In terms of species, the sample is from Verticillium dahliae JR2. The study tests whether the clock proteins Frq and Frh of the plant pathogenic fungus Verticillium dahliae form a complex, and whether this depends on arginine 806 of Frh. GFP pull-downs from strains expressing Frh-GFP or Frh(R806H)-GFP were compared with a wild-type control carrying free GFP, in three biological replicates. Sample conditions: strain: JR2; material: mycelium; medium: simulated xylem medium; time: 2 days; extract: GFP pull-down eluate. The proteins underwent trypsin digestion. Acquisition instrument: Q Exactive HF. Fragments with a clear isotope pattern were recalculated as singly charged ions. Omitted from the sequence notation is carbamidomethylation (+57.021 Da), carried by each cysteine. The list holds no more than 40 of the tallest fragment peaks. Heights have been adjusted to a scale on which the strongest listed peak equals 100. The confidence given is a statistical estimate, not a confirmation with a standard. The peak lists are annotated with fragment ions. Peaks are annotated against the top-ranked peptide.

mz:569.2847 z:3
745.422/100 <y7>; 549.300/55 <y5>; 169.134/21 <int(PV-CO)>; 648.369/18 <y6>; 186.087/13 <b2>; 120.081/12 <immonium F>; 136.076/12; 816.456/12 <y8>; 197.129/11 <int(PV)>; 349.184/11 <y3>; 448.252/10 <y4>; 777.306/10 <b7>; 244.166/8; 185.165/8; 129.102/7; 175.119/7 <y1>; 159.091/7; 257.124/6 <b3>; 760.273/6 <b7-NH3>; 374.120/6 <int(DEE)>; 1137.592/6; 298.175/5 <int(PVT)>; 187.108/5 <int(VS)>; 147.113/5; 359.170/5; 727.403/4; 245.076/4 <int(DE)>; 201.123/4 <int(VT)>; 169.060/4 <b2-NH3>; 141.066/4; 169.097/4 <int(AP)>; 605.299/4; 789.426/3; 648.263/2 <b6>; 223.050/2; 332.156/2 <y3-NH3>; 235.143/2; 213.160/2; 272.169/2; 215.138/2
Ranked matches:
1. ANAFDEEIAPVTVSSR: 0.99
Mods: none | Calculated mass: 1704.8319 Da | Precursor error: +0.2 ppm | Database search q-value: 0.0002 | Protein's organism: Verticillium dahliae | Order not fixed by the main ion series: A1-N2, F4-E6